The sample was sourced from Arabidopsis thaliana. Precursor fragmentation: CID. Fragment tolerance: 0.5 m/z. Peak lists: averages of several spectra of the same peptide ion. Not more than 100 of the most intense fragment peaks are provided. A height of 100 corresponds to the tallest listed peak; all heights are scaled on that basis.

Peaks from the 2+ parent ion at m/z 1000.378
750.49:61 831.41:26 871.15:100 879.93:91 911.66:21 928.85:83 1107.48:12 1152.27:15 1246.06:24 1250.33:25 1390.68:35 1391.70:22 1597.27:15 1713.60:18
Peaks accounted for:
750.49: y6+
1390.68: y11+
928.85: y15++
1250.33: b10+
1597.27: b13+ +AM[+15.9949]E
879.93: y15-H3PO4++
1152.27: b10-H3PO4+
1391.70: y11+ isotope
Hits: {"[+28.0313]-DIGS[+79.9663]ES[+79.9663]TEDQAM[+15.9949]EDIK[+28.0313]": "40%", "[+28.0313]-DIGS[+79.9663]EST[+79.9663]EDQAM[+15.9949]EDIK[+28.0313]": "30%", "[+28.0313]-DIGSES[+79.9663]T[+79.9663]EDQAM[+15.9949]EDIK[+28.0313]": "20%"}